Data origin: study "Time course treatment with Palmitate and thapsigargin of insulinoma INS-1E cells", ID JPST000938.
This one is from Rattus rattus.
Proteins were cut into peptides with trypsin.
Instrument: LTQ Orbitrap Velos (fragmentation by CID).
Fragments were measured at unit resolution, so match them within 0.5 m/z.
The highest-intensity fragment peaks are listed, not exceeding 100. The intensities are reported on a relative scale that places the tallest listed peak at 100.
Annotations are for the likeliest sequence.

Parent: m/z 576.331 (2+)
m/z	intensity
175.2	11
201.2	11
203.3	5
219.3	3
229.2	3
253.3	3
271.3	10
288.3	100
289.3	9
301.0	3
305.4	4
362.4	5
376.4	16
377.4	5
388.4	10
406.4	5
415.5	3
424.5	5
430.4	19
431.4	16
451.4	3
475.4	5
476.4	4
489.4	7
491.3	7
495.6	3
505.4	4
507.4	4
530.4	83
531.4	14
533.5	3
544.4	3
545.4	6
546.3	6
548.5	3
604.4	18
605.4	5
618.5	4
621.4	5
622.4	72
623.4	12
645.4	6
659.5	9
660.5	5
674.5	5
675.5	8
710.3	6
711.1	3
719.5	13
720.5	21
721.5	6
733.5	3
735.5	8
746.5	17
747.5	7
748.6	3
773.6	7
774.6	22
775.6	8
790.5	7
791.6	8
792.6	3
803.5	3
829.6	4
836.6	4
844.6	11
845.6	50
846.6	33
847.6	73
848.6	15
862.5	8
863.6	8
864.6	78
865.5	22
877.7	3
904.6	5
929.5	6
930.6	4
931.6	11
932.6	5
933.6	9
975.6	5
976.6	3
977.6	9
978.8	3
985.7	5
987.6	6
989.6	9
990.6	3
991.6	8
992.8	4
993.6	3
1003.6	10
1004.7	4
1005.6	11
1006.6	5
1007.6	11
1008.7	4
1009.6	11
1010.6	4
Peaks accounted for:
y1 +R: 175.2
y2 +I: 288.3
y4 +LE: 530.4
y5 +D: 645.4
y6 +T: 746.5
b1 +[iTRAQ8plex]-T: 406.4
b2 +T: 507.4
b3 +D: 622.4
b4 +L: 735.5
b5 +E: 864.6
b6 +I: 977.6
y2-NH3: 271.3
b2-H2O: 489.4
b3-H2O: 604.4
a5: 836.6
y4 iso1: 531.4
b3 iso1: 623.4
y6 iso1: 747.5
b5 iso1: 865.5
b6 iso1: 978.8
Putative peptide: [iTRAQ8plex]-TTDLEIR
Match confidence: fairly high, 95%
Modifications: an iTRAQ 8-plex tag on the N-terminus; Molecular formula: C42[13C]7H86N13[15N]O17; Calculated monoisotopic mass: 1150.6501 Da; Intensity explained: 42%; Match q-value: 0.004; Neutral mass: 1150.647 Da; Stretches of unproven order: none